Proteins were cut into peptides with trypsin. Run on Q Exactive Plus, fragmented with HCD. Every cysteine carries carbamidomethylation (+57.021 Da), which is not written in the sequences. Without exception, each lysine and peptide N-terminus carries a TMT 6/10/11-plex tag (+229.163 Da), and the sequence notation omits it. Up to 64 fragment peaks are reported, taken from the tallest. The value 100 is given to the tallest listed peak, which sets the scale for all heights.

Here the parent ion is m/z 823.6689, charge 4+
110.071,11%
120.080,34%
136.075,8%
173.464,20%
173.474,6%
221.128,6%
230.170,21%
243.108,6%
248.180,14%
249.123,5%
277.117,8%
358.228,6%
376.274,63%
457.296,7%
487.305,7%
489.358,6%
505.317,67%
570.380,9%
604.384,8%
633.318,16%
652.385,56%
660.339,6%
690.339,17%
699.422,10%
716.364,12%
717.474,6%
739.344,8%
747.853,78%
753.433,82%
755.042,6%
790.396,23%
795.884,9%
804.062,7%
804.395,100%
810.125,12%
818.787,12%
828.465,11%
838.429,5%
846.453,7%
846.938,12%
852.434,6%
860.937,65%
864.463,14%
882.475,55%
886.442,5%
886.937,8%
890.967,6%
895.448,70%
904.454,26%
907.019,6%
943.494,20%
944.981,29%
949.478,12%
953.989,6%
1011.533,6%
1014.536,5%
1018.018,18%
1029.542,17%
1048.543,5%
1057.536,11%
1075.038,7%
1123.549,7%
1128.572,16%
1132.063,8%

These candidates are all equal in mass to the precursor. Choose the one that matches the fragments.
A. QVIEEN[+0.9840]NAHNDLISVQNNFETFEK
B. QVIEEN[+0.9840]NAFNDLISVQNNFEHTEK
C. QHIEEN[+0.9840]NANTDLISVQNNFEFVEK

A. b and y ions matched to peaks: 24 for A, 10 for B and 4 for C.

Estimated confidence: fairly confident, 95%
Interpreted peaks: imm(H) = 110.071, imm(F) = 120.080, int. TF-CO = 221.128, whole tag = 230.170, int. QN = 243.108, int. TF = 249.123, int. FE = 277.117, b1 = 358.228, y1 = 376.274, b2 = 457.296, y2-H2O = 487.305, y2 = 505.317, b3 = 570.380, b9²⁺ = 633.318, y3 = 652.385, b10²⁺ = 690.339, b4 = 699.422, b11-NH3²⁺ = 739.344, b11²⁺ = 747.853, y4 = 753.433, b12-NH3²⁺ = 795.884, b12²⁺ = 804.395, b5 = 828.465, b13²⁺ = 860.937, y5-H2O = 864.463, y5 = 882.475, y13-NH3²⁺ = 890.967, b14-H2O²⁺ = 895.448, b14²⁺ = 904.454, b6 = 943.494, b15-H2O²⁺ = 944.981, b15²⁺ = 953.989, y6-H2O = 1011.533, b16²⁺ = 1018.018, y6 = 1029.542, b7 = 1057.536, b17²⁺ = 1075.038, b18-NH3²⁺ = 1123.549, b8 = 1128.572, b18²⁺ = 1132.063